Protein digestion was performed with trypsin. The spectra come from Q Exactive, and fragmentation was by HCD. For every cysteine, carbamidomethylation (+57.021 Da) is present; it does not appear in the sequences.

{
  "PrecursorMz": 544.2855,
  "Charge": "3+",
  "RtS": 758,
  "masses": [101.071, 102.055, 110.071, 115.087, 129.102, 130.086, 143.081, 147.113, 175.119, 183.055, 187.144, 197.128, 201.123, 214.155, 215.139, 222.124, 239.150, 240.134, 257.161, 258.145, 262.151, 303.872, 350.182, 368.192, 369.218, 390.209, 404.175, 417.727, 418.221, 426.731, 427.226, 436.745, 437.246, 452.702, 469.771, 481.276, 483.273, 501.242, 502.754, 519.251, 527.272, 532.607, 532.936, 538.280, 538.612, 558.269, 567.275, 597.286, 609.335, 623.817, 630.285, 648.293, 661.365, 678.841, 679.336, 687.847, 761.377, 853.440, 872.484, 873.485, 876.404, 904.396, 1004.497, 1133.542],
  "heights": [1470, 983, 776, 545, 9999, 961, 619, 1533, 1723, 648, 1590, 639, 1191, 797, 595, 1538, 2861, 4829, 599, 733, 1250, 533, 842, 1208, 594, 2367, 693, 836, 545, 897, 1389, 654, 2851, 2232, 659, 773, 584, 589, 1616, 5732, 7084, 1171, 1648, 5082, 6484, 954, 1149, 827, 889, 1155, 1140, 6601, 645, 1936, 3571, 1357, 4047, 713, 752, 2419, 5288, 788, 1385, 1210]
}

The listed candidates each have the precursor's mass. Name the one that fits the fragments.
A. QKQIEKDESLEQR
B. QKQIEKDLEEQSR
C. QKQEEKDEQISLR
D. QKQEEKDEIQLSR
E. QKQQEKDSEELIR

Answer: B (QKQIEKDLEEQSR).

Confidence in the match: almost certain
Peak annotations:
101.071,a1
102.055,imm(E)
175.119,y1
239.150,b2-H2O
240.134,b2-NH3
257.161,b2
258.145,internal EK
262.151,y2
368.192,b3-NH3
369.218,b6-H2O^2+
390.209,y3
426.731,b7-H2O^2+
427.226,b7-NH3^2+
481.276,b4-NH3
483.273,b8-H2O^2+
501.242,y4-H2O
502.754,y8^2+
519.251,y4
538.280,parent-H2O^3+
538.612,parent-NH3^3+
558.269,y9-H2O^2+
567.275,y9^2+
609.335,b5-H2O
623.817,y10^2+
630.285,y5-H2O
648.293,y5
678.841,y11-H2O^2+
679.336,y11-NH3^2+
687.847,y11^2+
761.377,y6
853.440,b7-NH3
876.404,y7
1004.497,y8
1133.542,y9